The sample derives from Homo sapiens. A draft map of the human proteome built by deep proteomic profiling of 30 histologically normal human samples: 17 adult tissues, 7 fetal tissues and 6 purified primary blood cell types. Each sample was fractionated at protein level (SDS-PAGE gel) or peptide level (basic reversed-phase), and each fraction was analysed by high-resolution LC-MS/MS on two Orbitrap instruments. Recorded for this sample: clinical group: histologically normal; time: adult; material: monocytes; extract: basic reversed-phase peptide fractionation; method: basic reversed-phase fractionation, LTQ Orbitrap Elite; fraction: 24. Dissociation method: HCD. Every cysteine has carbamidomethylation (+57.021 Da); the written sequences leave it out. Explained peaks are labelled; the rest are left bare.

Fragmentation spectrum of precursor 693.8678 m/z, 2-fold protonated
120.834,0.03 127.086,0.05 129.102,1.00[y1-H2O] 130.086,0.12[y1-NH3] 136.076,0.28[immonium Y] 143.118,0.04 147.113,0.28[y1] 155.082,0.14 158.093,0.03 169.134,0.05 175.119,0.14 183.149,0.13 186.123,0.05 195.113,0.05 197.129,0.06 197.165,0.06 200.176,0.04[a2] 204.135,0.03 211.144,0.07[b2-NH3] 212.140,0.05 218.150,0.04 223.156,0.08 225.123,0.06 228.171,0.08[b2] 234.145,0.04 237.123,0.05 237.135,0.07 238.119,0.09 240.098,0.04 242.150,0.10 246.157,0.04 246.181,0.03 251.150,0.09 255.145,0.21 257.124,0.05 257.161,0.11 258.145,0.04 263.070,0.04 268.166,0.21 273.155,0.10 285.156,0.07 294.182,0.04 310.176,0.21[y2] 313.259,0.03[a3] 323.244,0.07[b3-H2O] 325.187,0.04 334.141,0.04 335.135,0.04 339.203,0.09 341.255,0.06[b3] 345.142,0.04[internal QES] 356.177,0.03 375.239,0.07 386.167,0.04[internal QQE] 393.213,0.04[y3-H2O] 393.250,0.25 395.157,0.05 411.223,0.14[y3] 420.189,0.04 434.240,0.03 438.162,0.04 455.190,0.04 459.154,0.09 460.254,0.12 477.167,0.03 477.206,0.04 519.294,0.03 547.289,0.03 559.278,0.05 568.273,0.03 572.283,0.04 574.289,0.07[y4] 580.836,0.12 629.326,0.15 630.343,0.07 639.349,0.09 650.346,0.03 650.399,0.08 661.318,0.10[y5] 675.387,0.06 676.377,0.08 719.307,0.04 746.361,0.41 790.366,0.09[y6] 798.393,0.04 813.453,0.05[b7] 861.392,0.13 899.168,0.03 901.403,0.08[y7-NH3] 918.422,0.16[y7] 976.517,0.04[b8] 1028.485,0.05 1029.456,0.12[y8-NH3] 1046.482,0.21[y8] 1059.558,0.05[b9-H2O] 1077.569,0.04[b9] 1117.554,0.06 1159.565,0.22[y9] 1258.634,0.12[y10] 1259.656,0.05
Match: KVIQQESYTYK - high
Modifications: none
Elemental formula: C63H99N15O20
Share of listed intensity explained: 42%
Backbone bonds with an ion: 10 of 10
Protein match: Eukaryotic translation initiation factor 3 subunit E (EIF3E, P60228)
Protein positions: 279-289
Protein's organism: Homo sapiens